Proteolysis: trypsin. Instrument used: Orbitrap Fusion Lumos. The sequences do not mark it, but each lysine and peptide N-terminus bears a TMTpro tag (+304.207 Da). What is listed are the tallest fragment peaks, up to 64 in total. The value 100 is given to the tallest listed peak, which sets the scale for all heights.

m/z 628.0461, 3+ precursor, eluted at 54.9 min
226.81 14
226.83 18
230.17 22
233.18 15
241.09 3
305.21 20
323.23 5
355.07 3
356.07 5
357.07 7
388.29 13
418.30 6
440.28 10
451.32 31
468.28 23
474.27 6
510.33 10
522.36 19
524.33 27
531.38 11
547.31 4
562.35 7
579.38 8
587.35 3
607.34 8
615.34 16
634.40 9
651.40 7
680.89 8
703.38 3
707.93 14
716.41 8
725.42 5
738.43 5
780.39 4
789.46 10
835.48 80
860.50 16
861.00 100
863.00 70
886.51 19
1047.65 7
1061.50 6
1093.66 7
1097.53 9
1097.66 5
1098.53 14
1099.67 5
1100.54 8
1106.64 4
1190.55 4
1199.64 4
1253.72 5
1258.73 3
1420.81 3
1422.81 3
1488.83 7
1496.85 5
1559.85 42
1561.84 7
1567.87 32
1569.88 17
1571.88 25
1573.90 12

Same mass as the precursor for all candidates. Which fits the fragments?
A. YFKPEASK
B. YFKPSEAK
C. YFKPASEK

The answer is B, YFKPSEAK.

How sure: very strong
Fragment matches: {"y1": 451.32, "y2": 522.36, "y3": 651.40, "y4": 738.43, "y5": 835.48, "y6++": 634.40, "y7++": 707.93, "b1": 468.28, "b2": 615.34, "b3": 1047.65, "b3++": 524.33, "b6++": 680.89, "b7++": 716.41, "a1": 440.28, "a2": 587.35, "intact tag": 305.21}